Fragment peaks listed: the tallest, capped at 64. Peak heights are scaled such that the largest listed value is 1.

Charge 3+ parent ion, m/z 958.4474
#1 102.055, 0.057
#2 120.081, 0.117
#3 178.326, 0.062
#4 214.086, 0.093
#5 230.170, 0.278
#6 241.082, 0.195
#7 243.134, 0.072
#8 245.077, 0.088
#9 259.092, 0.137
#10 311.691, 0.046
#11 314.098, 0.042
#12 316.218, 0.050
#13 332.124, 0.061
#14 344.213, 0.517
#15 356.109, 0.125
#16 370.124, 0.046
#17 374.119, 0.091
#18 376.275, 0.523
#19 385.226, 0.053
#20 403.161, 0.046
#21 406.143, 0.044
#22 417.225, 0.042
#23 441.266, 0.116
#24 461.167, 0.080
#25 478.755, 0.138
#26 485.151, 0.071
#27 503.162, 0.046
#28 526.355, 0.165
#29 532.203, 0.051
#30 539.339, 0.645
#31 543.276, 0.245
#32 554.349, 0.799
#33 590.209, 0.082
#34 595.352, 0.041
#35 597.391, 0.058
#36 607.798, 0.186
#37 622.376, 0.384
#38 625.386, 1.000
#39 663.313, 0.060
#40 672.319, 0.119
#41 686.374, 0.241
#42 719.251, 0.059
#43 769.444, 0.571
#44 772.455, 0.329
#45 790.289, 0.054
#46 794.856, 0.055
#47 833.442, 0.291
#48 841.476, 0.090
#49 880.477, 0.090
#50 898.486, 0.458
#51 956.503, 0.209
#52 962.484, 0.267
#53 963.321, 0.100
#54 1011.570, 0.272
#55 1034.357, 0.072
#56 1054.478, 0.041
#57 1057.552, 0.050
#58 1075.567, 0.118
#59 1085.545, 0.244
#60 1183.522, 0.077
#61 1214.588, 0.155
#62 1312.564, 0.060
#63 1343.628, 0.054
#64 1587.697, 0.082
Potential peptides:
1. [TMT6plex]-NPLAFS[Phospho]DEEEEDLLEFM[Oxidation]YK[TMT6plex]: 0.99
Modifications: a TMT 6/10/11-plex tag on the N-terminus, phosphorylation on S6, oxidation on M17 and a TMT 6/10/11-plex tag on K19; Chemical formula: C120[13C]8H192N23[15N]2O45PS; Calculated mass: 2872.3172 Da; Precursor error: +1.1 ppm; Share of listed intensity explained: 83%; Bond coverage: 14 of 18; Source protein: Receptor expression-enhancing protein (Reep1, A0A1D5RLF1); Species: Mus musculus
Labelled peaks: immonium E at 102.055, immonium F at 120.081, whole tag at 230.170, int(EE-H2O) at 241.082, int(LE) at 243.134, int(DE) at 245.077, int(EE) at 259.092, a1 at 316.218, b1 at 344.213, int(DEE-H2O) at 356.109, int(DEE) at 374.119, y1 at 376.275, y4-CH4SO++ at 385.226, y4++ at 417.225, b2 at 441.266, int(DEEE) at 503.162, a3 at 526.355, y2 at 539.339, b3 at 554.349, a4 at 597.391, y3-CH4SO at 622.376, b4 at 625.386, y3 at 686.374, y4-CH4SO at 769.444, b5 at 772.455, y4 at 833.442, b6-H3PO4 at 841.476, y5-CH4SO at 898.486, b7-H3PO4 at 956.503, y5 at 962.484, y6-CH4SO at 1011.570, b7 at 1054.478, y6-H2O at 1057.552, y6 at 1075.567, b8-H3PO4 at 1085.545, b8 at 1183.522, b9-H3PO4 at 1214.588, b9 at 1312.564, b10-H3PO4 at 1343.628, b12-H3PO4 at 1587.697

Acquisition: This one is from Mus musculus. Sample conditions: strain: C57BL/6J; material: quadriceps muscle; extract: TiO2 phosphopeptide enrichment (acetyl-lysine flow-through); sex: male; mixed groups: young, aged, aged + Corylin, pooled reference. Protein cleavage by trypsin. Measured on Orbitrap Fusion Lumos.